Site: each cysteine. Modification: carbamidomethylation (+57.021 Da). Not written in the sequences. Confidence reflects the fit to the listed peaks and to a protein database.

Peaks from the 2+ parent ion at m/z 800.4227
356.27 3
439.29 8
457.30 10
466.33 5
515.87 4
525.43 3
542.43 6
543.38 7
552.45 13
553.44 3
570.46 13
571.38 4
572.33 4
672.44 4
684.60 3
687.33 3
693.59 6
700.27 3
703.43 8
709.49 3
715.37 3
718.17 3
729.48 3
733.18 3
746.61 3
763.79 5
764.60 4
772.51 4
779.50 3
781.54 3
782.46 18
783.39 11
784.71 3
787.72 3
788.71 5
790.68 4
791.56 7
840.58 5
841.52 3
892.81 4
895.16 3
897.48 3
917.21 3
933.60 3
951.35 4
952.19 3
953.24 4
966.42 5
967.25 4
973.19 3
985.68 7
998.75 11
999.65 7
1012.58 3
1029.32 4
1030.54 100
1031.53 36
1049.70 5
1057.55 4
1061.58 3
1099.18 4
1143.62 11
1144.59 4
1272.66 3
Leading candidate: LTLELPETCPVATR
ID confidence: 0.99
Other possibilities: none in contention
Calculated monoisotopic mass: 1598.8338 Da
Mass error: -1.8 ppm
Protein match: Uncharacterized protein (CHLRE_12g492450v5, A0A2K3D1X2)
Organism: Chlamydomonas reinhardtii
Order taken from the database: L1-L3, P6-T8, P10-R14
Peak annotations: 543.38 -> y5+; 703.43 -> y6+; 1030.54 -> y9+; 1143.62 -> y10+; 572.33 -> y10++; 1272.66 -> y11+; 457.30 -> b4+; 570.46 -> b5+; 897.48 -> b8+; 1057.55 -> b9+; 525.43 -> y5-H2O+; 1012.58 -> y9-H2O+; 439.29 -> b4-H2O+; 552.45 -> b5-H2O+; 542.43 -> a5+; 553.44 -> b5-H2O+ isotope; 571.38 -> b5+ isotope; 1031.53 -> y9+ isotope; 1144.59 -> y10+ isotope

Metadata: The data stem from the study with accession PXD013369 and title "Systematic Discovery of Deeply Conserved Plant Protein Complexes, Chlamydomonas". Material from Chlamydomonas reinhardtii was analysed. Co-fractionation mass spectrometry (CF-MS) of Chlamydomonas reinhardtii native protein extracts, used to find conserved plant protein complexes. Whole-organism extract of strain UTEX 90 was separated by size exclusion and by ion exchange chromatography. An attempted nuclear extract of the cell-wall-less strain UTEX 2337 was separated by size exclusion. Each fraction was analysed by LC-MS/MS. Recorded for this sample: run type: fraction series; material: whole cells; fraction: 50. Cleavage enzyme: trypsin. The fragmentation method was CID. Fragment m/z values are accurate only to about 0.5.